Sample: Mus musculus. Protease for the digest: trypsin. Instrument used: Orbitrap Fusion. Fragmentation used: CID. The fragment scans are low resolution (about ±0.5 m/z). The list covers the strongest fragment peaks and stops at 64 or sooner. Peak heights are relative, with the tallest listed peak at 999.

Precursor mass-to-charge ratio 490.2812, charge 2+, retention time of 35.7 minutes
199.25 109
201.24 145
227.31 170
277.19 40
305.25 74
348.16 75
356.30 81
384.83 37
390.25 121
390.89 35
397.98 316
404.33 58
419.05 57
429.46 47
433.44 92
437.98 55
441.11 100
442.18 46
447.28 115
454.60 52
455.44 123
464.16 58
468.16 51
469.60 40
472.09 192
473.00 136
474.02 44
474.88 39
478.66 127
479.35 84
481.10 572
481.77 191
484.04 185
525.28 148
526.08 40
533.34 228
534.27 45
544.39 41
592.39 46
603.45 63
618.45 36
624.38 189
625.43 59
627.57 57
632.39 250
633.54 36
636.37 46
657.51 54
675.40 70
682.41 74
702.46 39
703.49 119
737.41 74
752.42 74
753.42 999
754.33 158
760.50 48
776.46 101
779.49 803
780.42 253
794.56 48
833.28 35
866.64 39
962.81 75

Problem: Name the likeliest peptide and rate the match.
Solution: IIEVGDTPK(+8.01) [99%]

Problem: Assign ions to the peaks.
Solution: 753.42 is y7 | 481.10 is precursor-H2O++ | 624.38 is y6 | 227.31 is b2 | 754.33 is y7 M+1 | 525.28 is y5 | 455.44 is b4 | 199.25 is a2 | 356.30 is b3 | 625.43 is y6 M+1 | 866.64 is y8